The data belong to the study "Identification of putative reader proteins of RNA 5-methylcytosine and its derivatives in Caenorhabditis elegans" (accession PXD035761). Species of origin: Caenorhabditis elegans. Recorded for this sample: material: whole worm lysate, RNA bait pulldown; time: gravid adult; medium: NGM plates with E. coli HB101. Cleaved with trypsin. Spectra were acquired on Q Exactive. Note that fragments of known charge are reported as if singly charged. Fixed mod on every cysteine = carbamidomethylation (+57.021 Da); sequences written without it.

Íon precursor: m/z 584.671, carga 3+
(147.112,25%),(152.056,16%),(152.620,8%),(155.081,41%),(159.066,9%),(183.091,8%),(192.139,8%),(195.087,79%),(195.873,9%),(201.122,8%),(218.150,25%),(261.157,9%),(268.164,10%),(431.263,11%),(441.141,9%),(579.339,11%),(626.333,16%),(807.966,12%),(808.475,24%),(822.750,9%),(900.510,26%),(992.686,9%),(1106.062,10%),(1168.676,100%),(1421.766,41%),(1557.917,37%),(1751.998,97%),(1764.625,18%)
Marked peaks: {"p": 1751.998, "b2": 195.087, "b13": 1421.766, "y14": 1557.917, "y1": 147.112, "y2": 218.150, "b11^2": 626.333, "y15^2": 807.966, "internal-GPL": 268.164, "y2-NH3": 201.122}
ID: HGPLLVMRPSYLGIAK [0.90]
Modifications: none
Molecular formula: C81H134N22O19S
Monoisotopic mass: 1750.9916 Da
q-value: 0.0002
Protein's organism: Caenorhabditis elegans
Neutral mass: 1750.991 Da
Stretches of unproven order: P3-Y11, L12-G13